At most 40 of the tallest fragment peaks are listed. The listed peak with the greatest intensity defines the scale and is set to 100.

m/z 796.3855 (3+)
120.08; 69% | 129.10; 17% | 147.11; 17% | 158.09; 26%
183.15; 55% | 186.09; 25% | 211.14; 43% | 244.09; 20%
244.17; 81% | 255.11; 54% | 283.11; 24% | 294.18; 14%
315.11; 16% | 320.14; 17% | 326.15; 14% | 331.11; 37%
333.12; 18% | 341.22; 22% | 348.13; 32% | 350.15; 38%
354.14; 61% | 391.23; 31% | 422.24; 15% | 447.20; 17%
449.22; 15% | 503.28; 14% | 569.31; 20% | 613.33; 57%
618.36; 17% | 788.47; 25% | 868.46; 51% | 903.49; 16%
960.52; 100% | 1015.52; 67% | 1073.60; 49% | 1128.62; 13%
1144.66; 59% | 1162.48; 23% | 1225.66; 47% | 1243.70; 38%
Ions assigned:
| m/z | ion |
|---|---|
| 147.11 | y1 +K |
| 294.18 | y2 +F |
| 422.24 | y4 +GA |
| 569.31 | y5 +F |
| 868.46 | y8 +GEI |
| 1015.52 | y9 +F |
| 1128.62 | y10 +L |
| 1225.66 | y11 +P |
| 613.33 | y11(2+) |
| 186.09 | b2 +NA |
| 1162.48 | b11 |
| 129.10 | y1-H2O |
| 283.11 | b3-H2O |
| 158.09 | a2 |
| 120.08 | imm F |
Proposed peptide: NADDDEKTSSVPLFGEIFGAFK (confidence 85%)
Molecular formula: C107H159N25O37 | Theoretical neutral mass: 2386.1329 Da | Share of listed intensity explained: 35% | Bond coverage: 9 of 21 | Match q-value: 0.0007 | Protein: Sucrose transport protein SUC1 (SUC1, Q39232) | Neutral mass: 2386.135 Da | Residues the ladder does not order: N1-A2, D3-V11, G15-I17, G19-A20

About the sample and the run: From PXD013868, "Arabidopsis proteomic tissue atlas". Sample: Arabidopsis thaliana. Peptides were generated by digestion with trypsin. Instrument: Q Exactive HF (fragmentation by HCD).